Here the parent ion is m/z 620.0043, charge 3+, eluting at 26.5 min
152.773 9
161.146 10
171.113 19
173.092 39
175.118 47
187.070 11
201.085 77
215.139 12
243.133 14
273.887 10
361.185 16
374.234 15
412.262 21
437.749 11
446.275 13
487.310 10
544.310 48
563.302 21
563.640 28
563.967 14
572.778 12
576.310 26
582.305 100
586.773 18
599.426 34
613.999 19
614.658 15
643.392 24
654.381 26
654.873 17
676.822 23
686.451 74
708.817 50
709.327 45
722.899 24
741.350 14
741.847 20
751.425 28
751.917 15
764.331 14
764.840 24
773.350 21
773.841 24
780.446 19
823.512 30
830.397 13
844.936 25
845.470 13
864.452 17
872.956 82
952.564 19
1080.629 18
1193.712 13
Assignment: IGGEGHNLQEHSVVLIR
How sure: very strong
PTMs: none; Elemental formula: C80H132N26O25; Mass error: +2.9 ppm; Intensity explained: 47%; Bond coverage: 12 of 16; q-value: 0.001; Precursor neutral mass: 1856.991 Da; Order not fixed by the main ion series: G3-E4, V13-I16
Annotation: b2 171.113, y1 175.118, y7^2+ 412.262, y15^3+ 563.302, y15^3+ 13C 563.640, y16^3+ 582.305, b11^2+ 586.773, y5 599.426, parent-H2O^3+ 613.999, y11^2+ 654.381, y6 686.451, y12^2+ 722.899, y13^2+ 751.425, y7 823.512, y16-NH3^2+ 864.452, y16^2+ 872.956, y8 952.564, y9 1080.629, y10 1193.712

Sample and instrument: Protein digestion was performed with trypsin. The spectra come from Orbitrap Exploris 480, and fragmentation was by HCD.